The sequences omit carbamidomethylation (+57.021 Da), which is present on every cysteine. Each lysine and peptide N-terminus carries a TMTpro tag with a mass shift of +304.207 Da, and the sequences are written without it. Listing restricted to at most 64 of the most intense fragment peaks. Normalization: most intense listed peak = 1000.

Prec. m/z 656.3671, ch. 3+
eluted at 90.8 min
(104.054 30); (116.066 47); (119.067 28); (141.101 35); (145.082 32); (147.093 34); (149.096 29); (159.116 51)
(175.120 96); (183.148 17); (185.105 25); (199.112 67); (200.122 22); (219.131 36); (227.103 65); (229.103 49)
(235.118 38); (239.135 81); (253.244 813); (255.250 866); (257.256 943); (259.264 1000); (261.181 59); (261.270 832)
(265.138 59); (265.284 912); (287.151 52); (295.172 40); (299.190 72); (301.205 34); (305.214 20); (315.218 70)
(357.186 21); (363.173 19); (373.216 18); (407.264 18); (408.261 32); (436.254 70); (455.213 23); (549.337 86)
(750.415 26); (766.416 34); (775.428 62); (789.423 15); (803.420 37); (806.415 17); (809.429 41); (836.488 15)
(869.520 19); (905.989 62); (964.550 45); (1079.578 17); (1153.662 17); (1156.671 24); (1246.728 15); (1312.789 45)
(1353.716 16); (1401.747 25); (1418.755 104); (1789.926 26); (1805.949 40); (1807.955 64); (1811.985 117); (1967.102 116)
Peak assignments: y1 (175.120); y4 (836.488); y5 (964.550); y6 (1079.578); y9 (1418.755); y10²⁺ (766.416); b1 (436.254); b2 (549.337); b4 (775.428); y9-NH3 (1401.747); a1 (408.261); imm(M) (104.054); tag ion (305.214)
Putative peptide: MLPEIDQNKDR
Assignment confidence: 90%
Could also be: none in contention
Mods: only the fixed ones | Monoisotopic mass: 1966.0803 Da | Precursor error: -0.4 ppm | Cleavages seen: 7 of 10 | Measured neutral mass: 1966.079 Da | Stretches of unproven order: P3-E4, N8-D10

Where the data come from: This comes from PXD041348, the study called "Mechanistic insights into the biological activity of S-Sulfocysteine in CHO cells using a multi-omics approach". Species of origin: Cricetulus griseus. Digest: trypsin. Spectrometer: timsTOF Pro.